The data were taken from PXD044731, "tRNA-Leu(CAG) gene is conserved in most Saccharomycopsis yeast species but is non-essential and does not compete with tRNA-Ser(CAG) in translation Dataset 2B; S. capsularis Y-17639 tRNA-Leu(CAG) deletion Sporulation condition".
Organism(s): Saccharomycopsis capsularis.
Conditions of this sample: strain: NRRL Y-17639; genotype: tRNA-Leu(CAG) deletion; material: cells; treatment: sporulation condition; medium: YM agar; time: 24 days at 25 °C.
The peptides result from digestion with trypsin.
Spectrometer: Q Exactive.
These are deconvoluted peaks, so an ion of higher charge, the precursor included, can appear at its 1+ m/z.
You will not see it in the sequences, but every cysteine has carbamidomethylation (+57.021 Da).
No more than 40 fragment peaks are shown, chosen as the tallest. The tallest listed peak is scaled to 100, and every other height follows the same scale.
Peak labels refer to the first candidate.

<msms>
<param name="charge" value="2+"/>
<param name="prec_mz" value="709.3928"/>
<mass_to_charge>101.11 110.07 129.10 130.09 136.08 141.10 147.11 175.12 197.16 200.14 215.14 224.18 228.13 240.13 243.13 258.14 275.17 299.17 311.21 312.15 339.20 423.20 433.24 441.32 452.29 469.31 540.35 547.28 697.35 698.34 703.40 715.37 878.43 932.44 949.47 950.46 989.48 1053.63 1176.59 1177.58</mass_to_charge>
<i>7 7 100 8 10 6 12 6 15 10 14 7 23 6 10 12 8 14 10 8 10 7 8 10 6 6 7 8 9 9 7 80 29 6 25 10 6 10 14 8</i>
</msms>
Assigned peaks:
| m/z | ion |
|---|---|
| 147.11 | y1 +K |
| 275.17 | y2 +Q |
| 433.24 | y4 +GT |
| 547.28 | y5 +N |
| 715.37 | y7 +PA |
| 878.43 | y8 +Y |
| 949.47 | y9 +A |
| 1176.59 | y11 +NI |
| 469.31 | b4 |
| 540.35 | b5 +A |
| 703.40 | b6 +Y |
| 129.10 | y1-H2O |
| 130.09 | y1-NH3 |
| 258.14 | y2-NH3 |
| 697.35 | y7-H2O |
| 698.34 | y7-NH3 |
| 932.44 | y9-NH3 |
| 224.18 | b2-H2O |
| 339.20 | b3-NH3 |
| 452.29 | b4-NH3 |
| 101.11 | a1 |
| 441.32 | a4 |
| 200.14 | internal LN-CO |
| 228.13 | internal LN |
| 299.17 | internal NIA |
| 136.08 | Imm-Y |
Peptide candidates:
* KLNIAYPANGTQK | 0.99
Chemical formula: C63H104N18O19
Calculated monoisotopic mass: 1416.7725 Da
Explained intensity: 79%
Backbone bonds with an ion: 8 of 12
Protein: 40S ribosomal protein S6 (DASC09_037600, A0AAV5QPE7)
Observed mass: 1416.771 Da
Order not shown by the fragments: K1-L2, N3-I4, P7-A8, G10-T11